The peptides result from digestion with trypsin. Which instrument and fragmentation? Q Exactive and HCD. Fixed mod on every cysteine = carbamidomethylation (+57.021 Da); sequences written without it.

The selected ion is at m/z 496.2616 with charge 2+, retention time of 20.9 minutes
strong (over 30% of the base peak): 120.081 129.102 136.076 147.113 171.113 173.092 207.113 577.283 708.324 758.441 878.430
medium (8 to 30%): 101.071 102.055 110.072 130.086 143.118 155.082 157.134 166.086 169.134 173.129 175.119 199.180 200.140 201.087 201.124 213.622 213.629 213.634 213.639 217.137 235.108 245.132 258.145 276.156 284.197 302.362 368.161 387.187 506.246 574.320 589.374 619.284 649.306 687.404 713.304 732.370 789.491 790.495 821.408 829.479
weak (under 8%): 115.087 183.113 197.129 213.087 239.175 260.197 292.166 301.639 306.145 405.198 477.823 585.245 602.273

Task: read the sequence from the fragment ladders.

The precursor ion at m/z 496.2616 carries charge 2+, so its neutral mass is 990.509 Da.

y series (read from the C-terminus; start 19.018, water plus a proton):
y1 147.113: +128.095 = K
y2 276.156: +129.043 = E
y3 405.198: +129.042 = E
y4 506.246: +101.048 = T
y5 577.283: +71.037 = A
y6 708.324: +131.041 = M
y7 821.408: +113.084 = L/I
y8 878.430: +57.022 = G
Interval from the last y ion to the full peptide (MH+): 113.09 = L/I

b-ion series, N-terminus onward, starting at 1.007 (a proton):
b2 171.113: +170.106 = a gap consistent with A + V, or G + L/I
b3 284.197: +113.084 = L/I

Answer: the peptide is LGIMATEEK, with calculated mass 990.506 Da. These steps cannot tell L from I.

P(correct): 0.99
Labelled peaks:
147.113 y1
276.156 y2
405.198 y3
506.246 y4
577.283 y5
708.324 y6
821.408 y7
878.430 y8
171.113 b2
284.197 b3
129.102 y1-H2O
130.086 y1-NH3
258.145 y2-H2O
387.187 y3-H2O
143.118 a2
102.055 imm E